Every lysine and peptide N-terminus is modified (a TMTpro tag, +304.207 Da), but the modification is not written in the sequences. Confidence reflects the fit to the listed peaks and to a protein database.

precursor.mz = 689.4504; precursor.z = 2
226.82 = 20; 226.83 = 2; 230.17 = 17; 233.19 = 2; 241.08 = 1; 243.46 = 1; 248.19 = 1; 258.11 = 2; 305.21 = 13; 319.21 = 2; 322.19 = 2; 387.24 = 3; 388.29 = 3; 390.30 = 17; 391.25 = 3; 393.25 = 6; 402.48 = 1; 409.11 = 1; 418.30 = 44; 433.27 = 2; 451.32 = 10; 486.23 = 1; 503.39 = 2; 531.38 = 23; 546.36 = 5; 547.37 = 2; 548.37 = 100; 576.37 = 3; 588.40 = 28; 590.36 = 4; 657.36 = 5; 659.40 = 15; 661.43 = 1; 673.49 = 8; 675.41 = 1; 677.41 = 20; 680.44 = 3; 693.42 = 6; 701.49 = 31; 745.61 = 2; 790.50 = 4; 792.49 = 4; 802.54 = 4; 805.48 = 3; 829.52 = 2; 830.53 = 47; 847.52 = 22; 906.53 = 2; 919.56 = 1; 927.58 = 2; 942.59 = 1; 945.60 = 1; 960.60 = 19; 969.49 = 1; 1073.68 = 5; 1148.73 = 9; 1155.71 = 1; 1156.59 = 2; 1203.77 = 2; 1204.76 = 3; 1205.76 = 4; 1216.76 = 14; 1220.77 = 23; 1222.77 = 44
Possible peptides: {"LLGIEPK": 0.99}
Mods: only the fixed ones
Formula: C52[13C]14H114N10[15N]4O16
Monoisotopic mass: 1376.8888 Da
Precursor error: -1.9 ppm
Cleavages seen: 6 of 6
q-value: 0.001
Stretches of unproven order: none
Explained peaks:
  548.37 y2+
  830.53 b5+
  418.30 b1+
  701.49 b4+
  588.40 b3+
  531.38 b2+
  847.52 y5+
  677.41 y3+
  960.60 y6+
  390.30 a1+
  659.40 y3-H2O+
  305.21 tag ion
  451.32 y1+
  673.49 a4+
  802.54 a5+
  790.50 y4+
  680.44 precursor-H2O++
  387.24 y4-NH3++
  927.58 b6+
  503.39 a2+
  942.59 y6-H2O+

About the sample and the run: Digestion of the proteins employed trypsin. For these measurements the instrument was Orbitrap Fusion Lumos.